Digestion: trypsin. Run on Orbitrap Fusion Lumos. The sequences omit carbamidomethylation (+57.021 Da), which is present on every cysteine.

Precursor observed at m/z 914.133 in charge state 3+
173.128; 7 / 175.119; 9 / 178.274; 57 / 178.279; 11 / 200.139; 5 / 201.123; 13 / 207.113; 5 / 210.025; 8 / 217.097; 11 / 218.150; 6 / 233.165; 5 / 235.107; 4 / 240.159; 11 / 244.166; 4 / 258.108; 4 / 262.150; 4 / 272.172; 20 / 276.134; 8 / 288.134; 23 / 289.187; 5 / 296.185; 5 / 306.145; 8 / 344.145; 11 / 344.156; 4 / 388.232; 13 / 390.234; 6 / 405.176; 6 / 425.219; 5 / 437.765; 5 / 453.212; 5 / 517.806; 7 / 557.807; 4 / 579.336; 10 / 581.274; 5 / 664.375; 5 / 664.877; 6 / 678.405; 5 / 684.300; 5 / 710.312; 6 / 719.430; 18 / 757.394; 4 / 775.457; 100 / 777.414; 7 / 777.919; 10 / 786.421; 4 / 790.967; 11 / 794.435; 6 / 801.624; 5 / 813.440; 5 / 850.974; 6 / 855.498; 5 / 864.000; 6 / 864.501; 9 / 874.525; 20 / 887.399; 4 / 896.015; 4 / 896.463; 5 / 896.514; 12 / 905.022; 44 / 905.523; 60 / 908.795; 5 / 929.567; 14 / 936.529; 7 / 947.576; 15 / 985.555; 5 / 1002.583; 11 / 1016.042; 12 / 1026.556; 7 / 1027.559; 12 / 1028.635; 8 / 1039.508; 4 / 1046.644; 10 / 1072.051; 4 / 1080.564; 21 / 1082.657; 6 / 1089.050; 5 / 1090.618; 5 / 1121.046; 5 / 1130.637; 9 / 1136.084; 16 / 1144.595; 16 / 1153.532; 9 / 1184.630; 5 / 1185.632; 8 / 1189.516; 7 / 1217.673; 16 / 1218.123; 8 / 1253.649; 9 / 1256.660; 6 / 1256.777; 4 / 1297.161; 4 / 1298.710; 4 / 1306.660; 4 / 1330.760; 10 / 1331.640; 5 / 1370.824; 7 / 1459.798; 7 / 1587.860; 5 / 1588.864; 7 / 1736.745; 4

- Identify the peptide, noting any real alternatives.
  FSAFQECK[+42.0106]IQELSQQVPVGHIPR, fairly high

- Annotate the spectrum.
  175.119 [y1]; 272.172 [y2]; 579.336 [y5]; 678.405 [y6]; 775.457 [y7]; 388.232 [y7 2+]; 874.525 [y8]; 437.765 [y8 2+]; 1002.583 [y9]; 1130.637 [y10]; 1217.673 [y11]; 1330.760 [y12]; 1459.798 [y13]; 1587.860 [y14]; 794.435 [y14 2+]; 850.974 [y15 2+]; 1016.042 [y17 2+]; 1080.564 [y18 2+]; 1144.595 [y19 2+]; 1218.123 [y20 2+]; 1253.649 [y21 2+]; 1297.161 [y22 2+]; 235.107 [b2]; 306.145 [b3]; 453.212 [b4]; 581.274 [b5]; 710.312 [b6]; 1153.532 [b9]; 985.555 [y9-NH3]; 1072.051 [y18-NH3 2+]; 1136.084 [y19-NH3 2+]; 217.097 [b2-H2O]; 288.134 [b3-H2O]; 207.113 [a2]; 425.219 [a4]; 173.128 [internal LS-CO]; 201.123 [internal LS]; 258.108 [internal QE]; 276.134 [internal FQ]; 344.156 [internal SQQ]; 405.176 [internal FQE]; 1588.864 [y14 iso1]

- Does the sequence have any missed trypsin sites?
  No.

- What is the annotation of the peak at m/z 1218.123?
  The ion observed at m/z 1218.123 is y20 2+. It represents the last 20 residues (FQECKIQELSQQVPVGHIPR), charge 2+.

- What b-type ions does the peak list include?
  b2, b3, b4, b5, b6 and b9.

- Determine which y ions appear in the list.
  y1, y2, y5, y6, y7, y8, y9, y10, y11, y12, y13, y14, y15, y17, y18, y19, y20, y21 and y22.